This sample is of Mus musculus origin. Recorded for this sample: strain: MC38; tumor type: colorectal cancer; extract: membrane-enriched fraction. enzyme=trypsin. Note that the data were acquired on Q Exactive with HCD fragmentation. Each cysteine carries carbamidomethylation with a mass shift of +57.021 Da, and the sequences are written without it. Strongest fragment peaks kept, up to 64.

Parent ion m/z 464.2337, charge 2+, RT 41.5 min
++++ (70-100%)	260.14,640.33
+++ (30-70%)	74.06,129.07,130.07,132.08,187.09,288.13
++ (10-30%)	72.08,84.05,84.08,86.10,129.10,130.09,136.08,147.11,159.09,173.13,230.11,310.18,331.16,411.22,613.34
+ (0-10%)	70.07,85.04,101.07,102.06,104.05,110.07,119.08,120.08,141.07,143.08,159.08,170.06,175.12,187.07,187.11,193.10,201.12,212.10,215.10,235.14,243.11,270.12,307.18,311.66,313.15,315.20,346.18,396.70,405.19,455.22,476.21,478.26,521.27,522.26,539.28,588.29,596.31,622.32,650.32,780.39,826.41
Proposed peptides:
1. TWTQTYK | 0.99
Theoretical neutral mass: 926.4498 Da
Error: +3.3 ppm
Intensity explained: 61%
Bond coverage: 6 of 6
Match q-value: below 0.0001
Protein's organism: Mus musculus
Fragment annotation: {"a1": 74.06, "Q-NH3 immonium": 84.05, "K-NH3 immonium": 84.08, "Q immonium": 101.07, "y1-H2O": 129.10, "y1-NH3": 130.09, "Y immonium": 136.08, "y1": 147.11, "W immonium": 159.09, "int. TQ-H2O": 212.10, "int. TQ": 230.11, "a2": 260.14, "b2-H2O": 270.12, "b2": 288.13, "y2": 310.18, "y5-H2O^2": 311.66, "int. TQT-H2O": 313.15, "int. TQT": 331.16, "y6-NH3^2": 405.19, "y3": 411.22, "precursor-H2O^2": 455.22, "y4-H2O": 521.27, "y4-NH3": 522.26, "y4": 539.28, "y5-H2O": 622.32, "y5": 640.33, "y6": 826.41}